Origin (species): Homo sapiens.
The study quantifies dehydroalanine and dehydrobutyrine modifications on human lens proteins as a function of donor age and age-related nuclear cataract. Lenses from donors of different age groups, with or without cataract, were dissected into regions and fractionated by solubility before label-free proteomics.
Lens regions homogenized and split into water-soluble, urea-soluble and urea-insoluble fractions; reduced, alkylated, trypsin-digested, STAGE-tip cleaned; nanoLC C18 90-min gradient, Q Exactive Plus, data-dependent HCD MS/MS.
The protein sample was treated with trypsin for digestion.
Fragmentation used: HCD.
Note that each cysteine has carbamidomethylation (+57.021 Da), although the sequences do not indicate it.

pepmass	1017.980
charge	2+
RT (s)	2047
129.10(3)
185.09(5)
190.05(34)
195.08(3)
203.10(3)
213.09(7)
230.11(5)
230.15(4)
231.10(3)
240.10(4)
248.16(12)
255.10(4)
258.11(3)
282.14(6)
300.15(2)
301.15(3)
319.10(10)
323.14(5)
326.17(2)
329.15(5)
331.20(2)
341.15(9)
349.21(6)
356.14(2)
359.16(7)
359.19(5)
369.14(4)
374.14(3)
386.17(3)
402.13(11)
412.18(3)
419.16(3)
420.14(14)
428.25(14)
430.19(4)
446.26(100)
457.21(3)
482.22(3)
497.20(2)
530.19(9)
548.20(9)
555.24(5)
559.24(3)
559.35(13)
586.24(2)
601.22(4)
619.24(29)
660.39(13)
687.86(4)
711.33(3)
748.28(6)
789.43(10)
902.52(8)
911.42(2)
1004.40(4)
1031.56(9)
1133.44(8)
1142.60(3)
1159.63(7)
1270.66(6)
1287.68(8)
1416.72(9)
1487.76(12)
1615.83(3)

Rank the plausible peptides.
[Acetyl]-M[Oxidation]ETQAEQQELETLPTTK, probability 0.99

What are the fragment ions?
y4	446.26
b1	190.05
b5	619.24
b3	420.14
y4-18	428.25
y5	559.35
y6	660.39
y13	1487.76
y2	248.16
b3-18	402.13
b2	319.10
y7	789.43
y12	1416.72
int. ETQ-18	341.15
b4	548.20
y9	1031.56
b4-18	530.19
y11	1287.68
b9	1133.44
y8	902.52
y10	1159.63
int. ET-18	213.09
int. ETQ	359.16
y3	349.21
b6	748.28
int. PTT-18	282.14
y11-17	1270.66
int. TQ	230.11
int. TT-18	185.09
int. QAE	329.15
b5-64	555.24
b5-18	601.22
b2-64	255.10
b8	1004.40
int. ETQA	430.19
y2-18	230.15
int. EQ-18	240.10
int. ET	231.10
int. EQ	258.11
y10-17	1142.60
int. QAEQ	457.21
int. TT	203.10
int. EQQ	386.17
int. TQA	301.15
y1-18	129.10
int. PTT	300.15
y3-18	331.20
b3-64	356.14

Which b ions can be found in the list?
b1, b2, b3, b4, b5, b6, b8 and b9.